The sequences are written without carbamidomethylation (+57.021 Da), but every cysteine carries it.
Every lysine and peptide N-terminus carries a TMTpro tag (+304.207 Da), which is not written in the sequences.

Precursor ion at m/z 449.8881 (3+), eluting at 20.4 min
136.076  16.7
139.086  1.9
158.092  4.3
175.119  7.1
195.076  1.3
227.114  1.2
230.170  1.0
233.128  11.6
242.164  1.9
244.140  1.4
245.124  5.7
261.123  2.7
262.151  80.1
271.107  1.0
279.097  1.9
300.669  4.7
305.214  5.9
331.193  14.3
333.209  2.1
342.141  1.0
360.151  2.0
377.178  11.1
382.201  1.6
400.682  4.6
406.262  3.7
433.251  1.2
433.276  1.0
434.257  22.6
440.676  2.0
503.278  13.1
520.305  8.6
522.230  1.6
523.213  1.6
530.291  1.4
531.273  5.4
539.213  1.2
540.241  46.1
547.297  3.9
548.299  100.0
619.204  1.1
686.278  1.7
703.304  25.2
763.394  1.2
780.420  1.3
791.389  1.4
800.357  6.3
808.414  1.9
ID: ENPYYDSR
Chance of being right: 99%
Mods: only the fixed ones
Precursor error: -0.2 ppm
Explained intensity: 87%
Bonds covered: 7 of 7
Interpreted peaks:
175.119,y1
262.151,y2
377.178,y3
540.241,y4
703.304,y5
800.357,y6
400.682,y6^2
434.257,b1
548.299,b2
808.414,b4
158.092,y1-17
244.140,y2-18
245.124,y2-17
360.151,y3-17
522.230,y4-18
523.213,y4-17
686.278,y5-17
530.291,b2-18
531.273,b2-17
791.389,b4-17
406.262,a1
520.305,a2
780.420,a4
233.128,int. PY-28
261.123,int. PY
279.097,int. YD
539.213,int. PYYD
136.076,Y immonium
305.214,intact tag

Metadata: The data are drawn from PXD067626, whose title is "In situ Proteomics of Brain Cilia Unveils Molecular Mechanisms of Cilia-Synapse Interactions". The sample under study is from Mus musculus. Digestion protease: trypsin. Frag. method: HCD.